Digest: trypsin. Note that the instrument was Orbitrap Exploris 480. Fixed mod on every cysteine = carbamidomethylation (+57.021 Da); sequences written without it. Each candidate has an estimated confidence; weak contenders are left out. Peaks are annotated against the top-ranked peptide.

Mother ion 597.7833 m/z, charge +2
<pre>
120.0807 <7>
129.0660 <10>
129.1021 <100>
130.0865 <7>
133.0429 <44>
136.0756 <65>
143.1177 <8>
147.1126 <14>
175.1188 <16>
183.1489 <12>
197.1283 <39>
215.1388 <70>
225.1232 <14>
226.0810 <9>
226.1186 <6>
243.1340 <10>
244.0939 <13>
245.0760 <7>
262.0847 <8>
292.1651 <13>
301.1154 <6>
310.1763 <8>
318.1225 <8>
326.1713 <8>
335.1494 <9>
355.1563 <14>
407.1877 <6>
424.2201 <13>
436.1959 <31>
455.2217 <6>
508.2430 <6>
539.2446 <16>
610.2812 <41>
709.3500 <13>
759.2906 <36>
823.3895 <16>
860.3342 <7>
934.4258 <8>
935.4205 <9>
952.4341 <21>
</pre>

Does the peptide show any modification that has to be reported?
No, nothing to report.

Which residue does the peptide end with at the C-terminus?
K, that is, lysine.

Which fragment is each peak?
129.1021,y1-H2O
130.0865,y1-NH3
136.0756,immonium Y
147.1126,y1
215.1388,a2
225.1232,b2-H2O
226.0810,internal EN-H2O
243.1340,b2
244.0939,internal EN
292.1651,y2-H2O
301.1154,internal ADN
310.1763,y2
407.1877,y3-NH3
424.2201,y3
539.2446,y4
610.2812,y5
709.3500,y6
823.3895,y7
934.4258,y8-H2O
952.4341,y8

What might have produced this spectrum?
EIENVADNYK
Assignment confidence: very high

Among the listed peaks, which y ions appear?
y1, y2, y3, y4, y5, y6, y7 and y8.

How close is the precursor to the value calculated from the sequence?
The m/z should be 597.7855 in theory, so the error is -3.7 ppm.

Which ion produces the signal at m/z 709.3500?
Ion y6 is the peak at m/z 709.3500: the last 6 residues (VADNYK), charge 1+.